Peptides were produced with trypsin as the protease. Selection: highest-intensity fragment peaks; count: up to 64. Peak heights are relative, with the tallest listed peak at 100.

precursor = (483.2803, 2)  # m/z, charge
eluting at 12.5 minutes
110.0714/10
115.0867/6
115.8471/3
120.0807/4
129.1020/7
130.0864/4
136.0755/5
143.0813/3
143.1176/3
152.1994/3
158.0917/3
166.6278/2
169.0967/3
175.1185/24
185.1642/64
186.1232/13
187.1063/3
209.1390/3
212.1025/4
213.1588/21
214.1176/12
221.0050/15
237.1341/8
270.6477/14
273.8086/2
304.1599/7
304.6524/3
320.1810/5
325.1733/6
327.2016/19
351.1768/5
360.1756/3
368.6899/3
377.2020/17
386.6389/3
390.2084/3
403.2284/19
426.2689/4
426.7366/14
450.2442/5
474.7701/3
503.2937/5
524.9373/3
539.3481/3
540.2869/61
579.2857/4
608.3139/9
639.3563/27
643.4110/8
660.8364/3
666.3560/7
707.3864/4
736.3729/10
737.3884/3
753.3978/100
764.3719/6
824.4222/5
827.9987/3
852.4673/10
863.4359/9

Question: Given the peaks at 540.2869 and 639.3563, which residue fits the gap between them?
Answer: The residue matching the gap of 99.0694 is valine (V), residue mass 99.0684.

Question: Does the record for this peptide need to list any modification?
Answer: Yes, report deamidation on Q7.

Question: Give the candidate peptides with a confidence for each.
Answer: LVNVHVQ[Deamidated]R (prob. 0.99)

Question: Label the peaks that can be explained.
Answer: y1+ 175.1185; y2+ 304.1599; y3+ 403.2284; y4+ 540.2869; y4++ 270.6477; y5+ 639.3563; y5++ 320.1810; y6+ 753.3978; y6++ 377.2020; y7+ 852.4673; y7++ 426.7366; b2+ 213.1588; b3+ 327.2016; b4+ 426.2689; y1-NH3+ 158.0917; y6-NH3+ 736.3729; y6-NH3++ 368.6899; a2+ 185.1642; parent-NH3++ 474.7701; VN-CO internal 186.1232; VH-CO internal 209.1390; VN internal 214.1176; VH internal 237.1341; NVH internal 351.1768; VNVH internal 450.2442; imm(H) 110.0714